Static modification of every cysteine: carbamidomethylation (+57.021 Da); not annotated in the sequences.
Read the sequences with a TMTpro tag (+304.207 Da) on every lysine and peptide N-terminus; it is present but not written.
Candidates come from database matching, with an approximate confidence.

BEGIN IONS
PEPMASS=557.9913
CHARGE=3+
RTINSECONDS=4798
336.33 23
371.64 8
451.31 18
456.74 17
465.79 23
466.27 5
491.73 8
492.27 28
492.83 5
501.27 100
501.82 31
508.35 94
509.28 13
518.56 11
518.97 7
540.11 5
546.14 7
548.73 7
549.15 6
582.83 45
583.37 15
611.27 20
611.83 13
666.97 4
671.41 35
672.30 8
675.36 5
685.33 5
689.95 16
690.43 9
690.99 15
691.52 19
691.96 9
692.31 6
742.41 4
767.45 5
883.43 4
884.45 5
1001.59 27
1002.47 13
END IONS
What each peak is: y3²⁺ = 336.33; y4²⁺ = 371.64; y1 = 451.31; b5-H2O²⁺ = 456.74; b5²⁺ = 465.79; b6-H2O²⁺ = 492.27; b6²⁺ = 501.27; y2 = 508.35; y2 iso1 = 509.28; b7²⁺ = 582.83; b8²⁺ = 611.27; y3 = 671.41; y3 iso1 = 672.30; y4 = 742.41; b4 = 767.45; b6 = 1001.59; b6 iso1 = 1002.47
Best match: LFTTYAYGK
Chance of being right: 99%
Not ruled out: none in contention
Formula: C68[13C]14H124N12[15N]4O20; Theoretical neutral mass: 1670.9529 Da; Bond coverage: 5 of 8; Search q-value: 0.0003; From protein: Altered inheritance of mitochondria protein 6 (KY5_0770c, A0A291Q2Q2); Organism: Streptomyces formicae

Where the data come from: Organism of origin: Streptomyces formicae. Sample conditions: material: whole-cell biomass; medium: SFM agar; time: 5 days growth. The sample was digested using trypsin. Mass spectrometer Orbitrap Eclipse, fragmentation CID. Fragments were measured at unit resolution, so match them within 0.5 m/z.